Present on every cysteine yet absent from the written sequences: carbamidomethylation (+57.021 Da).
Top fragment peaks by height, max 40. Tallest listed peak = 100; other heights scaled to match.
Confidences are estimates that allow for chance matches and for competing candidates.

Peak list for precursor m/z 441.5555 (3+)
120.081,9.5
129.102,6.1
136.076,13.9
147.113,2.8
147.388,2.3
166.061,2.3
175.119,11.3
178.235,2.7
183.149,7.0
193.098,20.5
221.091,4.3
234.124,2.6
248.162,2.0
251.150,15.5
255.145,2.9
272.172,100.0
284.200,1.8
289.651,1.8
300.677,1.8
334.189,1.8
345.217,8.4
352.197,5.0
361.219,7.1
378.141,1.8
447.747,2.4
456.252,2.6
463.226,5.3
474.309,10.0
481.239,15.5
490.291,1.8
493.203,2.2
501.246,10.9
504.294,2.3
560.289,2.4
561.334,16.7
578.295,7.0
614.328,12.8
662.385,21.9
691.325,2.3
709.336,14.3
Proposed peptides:
1. IHTEPMLNDPR (confidence 99%)
Mods: none
Molecular formula: C56H91N17O18S
Calculated mass: 1321.6449 Da
Error: -0.2 ppm
Backbone bonds with an ion: 8 of 10
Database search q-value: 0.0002
Neutral mass: 1321.645 Da
Order not shown by the fragments: I1-H2, N8-D9
Ion assignments: 175.119 is y(1) | 251.150 is b(2) | 255.145 is y(2)-NH3 | 272.172 is y(2) | 289.651 is b(5)++ | 334.189 is b(3)-H2O | 352.197 is b(3) | 463.226 is b(4)-H2O | 481.239 is b(4) | 501.246 is y(4) | 560.289 is b(5)-H2O | 578.295 is b(5) | 614.328 is y(5) | 691.325 is b(6)-H2O | 709.336 is b(6)

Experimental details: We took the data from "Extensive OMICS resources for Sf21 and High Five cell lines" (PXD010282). Species listed for the study: Spodoptera frugiperda and Trichoplusia ni. Recorded for this sample: strain: High Five; material: cells; extract: tryptic peptides, high pH reversed-phase prefractionated; method: MaxQuant Andromeda peak list, HCD FTMS. Cleavage enzyme: trypsin. Peaks come from MaxQuant's processed lists, in which most multiply charged fragments are given as 1+.